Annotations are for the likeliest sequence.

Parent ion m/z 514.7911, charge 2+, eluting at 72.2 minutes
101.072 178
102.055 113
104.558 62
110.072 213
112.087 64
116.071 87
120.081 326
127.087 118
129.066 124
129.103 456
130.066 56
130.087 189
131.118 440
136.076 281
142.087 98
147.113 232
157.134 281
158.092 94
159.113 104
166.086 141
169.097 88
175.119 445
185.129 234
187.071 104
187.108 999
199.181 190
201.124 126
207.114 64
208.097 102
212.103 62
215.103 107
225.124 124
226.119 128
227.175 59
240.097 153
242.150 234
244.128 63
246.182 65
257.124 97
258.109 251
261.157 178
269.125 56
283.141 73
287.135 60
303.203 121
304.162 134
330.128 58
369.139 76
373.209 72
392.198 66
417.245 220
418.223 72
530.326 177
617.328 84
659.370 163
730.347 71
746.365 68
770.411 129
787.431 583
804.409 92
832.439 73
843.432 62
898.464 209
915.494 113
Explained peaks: y6 at 787.43 | y1 at 175.12 | b2 at 242.15 | y3 at 417.25 | y7-NH3 at 898.46 | Imm-Q at 101.07 | y4 at 530.33 | y5 at 659.37 | y2 at 304.16 | y6-NH3 at 770.41 | b2-NH3 at 225.12 | Imm-E at 102.06 | y7 at 915.49 | y1-NH3 at 158.09 | Imm-R-NH3 at 112.09 | y2-NH3 at 287.14
Proposed peptide: IQQEIIER
Assignment confidence: near certain
Alternative assignments: n/a
Mods: none | Calculated monoisotopic mass: 1027.5662 Da | Precursor error: +1.4 ppm | Intensity explained: 29% | Species: Bordetella bronchiseptica | Observed mass: 1027.568 Da | Order not fixed by the main ion series: none

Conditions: This sample is of Bordetella bronchiseptica origin. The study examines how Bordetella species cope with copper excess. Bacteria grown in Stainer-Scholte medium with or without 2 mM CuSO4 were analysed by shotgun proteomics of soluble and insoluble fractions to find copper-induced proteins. French press lysis; ultracentrifugation into soluble and insoluble fractions; short SDS-PAGE stacking, one gel slice per sample, in-gel trypsin digestion; nanoLC C18 500 mm, 170 min gradient; Q Exactive HCD top-15 DDA. Recorded for this sample: material: cells; medium: Stainer-Scholte medium. The digestion used trypsin. Note that the instrument was Q Exactive.